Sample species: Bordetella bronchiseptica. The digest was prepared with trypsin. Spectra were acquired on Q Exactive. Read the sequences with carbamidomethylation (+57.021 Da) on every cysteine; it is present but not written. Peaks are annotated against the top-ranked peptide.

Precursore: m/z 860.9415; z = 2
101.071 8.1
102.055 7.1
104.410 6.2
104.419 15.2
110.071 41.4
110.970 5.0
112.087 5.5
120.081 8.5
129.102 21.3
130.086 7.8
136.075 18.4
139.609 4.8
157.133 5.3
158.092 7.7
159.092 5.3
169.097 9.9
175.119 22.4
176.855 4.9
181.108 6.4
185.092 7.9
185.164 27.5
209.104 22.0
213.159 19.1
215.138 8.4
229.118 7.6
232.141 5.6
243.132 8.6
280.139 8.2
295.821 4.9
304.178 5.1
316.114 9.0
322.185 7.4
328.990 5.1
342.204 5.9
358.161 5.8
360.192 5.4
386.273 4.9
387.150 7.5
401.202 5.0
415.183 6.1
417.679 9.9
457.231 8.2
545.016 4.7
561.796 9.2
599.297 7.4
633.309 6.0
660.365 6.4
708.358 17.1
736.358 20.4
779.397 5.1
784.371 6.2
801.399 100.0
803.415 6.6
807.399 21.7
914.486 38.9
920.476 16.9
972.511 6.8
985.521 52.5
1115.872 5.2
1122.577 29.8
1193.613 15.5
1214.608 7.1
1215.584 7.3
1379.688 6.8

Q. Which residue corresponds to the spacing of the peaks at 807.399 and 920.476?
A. It works out to 113.077, which fits leucine or isoleucine (L/I) (residue mass 113.084).

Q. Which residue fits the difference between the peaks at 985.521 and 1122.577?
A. The gap is 137.056, which matches histidine (H), residue mass 137.059.

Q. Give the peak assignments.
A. 175.119 y1 +R; 232.141 y2 +G; 633.309 y5 +SWQ; 801.399 y7 +PA; 914.486 y8 +L; 985.521 y9 +A; 1122.577 y10 +H; 561.796 y10²⁺; 1193.613 y11 +A; 1379.688 y13 +DA; 213.159 b2 +VI; 342.204 b3 +E; 457.231 b4 +D; 599.297 b6 +AA; 736.358 b7 +H; 807.399 b8 +A; 920.476 b9 +L; 158.092 y1-NH3; 784.371 y7-NH3; 185.164 a2; 169.097 internal PA; 181.108 internal AH-CO; 209.104 internal AH; 215.138 internal IE-CO; 243.132 internal IE; 280.139 internal AAH; 316.114 internal EDA; 322.185 internal HAL; 358.161 internal IED; 387.150 internal EDAA; 101.071 imm Q; 102.055 imm E; 110.071 imm H; 112.087 imm R-NH3; 159.092 imm W

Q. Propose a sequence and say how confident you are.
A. VIEDAAHALPASWQGR, 0.99

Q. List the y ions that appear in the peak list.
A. y1, y2, y5, y7, y8, y9, y10, y11 and y13.